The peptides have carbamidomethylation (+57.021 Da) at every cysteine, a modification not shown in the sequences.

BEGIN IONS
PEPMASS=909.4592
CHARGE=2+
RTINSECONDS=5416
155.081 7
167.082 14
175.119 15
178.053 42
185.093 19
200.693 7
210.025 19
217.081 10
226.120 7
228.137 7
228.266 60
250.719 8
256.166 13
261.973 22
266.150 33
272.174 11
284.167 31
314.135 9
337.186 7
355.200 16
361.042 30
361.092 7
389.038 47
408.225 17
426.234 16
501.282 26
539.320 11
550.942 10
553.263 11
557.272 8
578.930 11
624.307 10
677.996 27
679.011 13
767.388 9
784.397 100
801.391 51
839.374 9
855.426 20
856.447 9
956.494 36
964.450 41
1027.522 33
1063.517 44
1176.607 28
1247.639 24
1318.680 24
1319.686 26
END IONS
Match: SEPSVAAIVYPFTGDHK (99%)
Mods: none
Formula: C83H124N20O26
Error: +2.4 ppm
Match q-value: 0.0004
Matched peaks:
m/z 801.391: y_7
m/z 1063.517: y_9
m/z 964.450: y_8
m/z 284.167: y_2
m/z 1176.607: y_10
m/z 1319.686: y_12 isotope
m/z 1318.680: y_12
m/z 1247.639: y_11
m/z 355.200: internal PSVA
m/z 426.234: internal PSVAA
m/z 256.166: internal AAI
m/z 553.263: b_6-18
m/z 539.320: internal PSVAAI
m/z 624.307: b_7-18
m/z 217.081: b_2
m/z 314.135: b_3
m/z 557.272: y_5

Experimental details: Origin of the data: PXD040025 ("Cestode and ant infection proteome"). Sample origin: Temnothorax nylanderi. The study asks how the cestode Anomotaenia brevis changes its ant intermediate host Temnothorax nylanderi, which lives longer and changes behaviour and colour when infected. Haemolymph proteomes of infected ants and uninfected ants were compared to find parasite-secreted proteins and shifts in host proteins. Enzymatic digestion was performed using trypsin. Spectra from Q Exactive HF, fragmentation method HCD.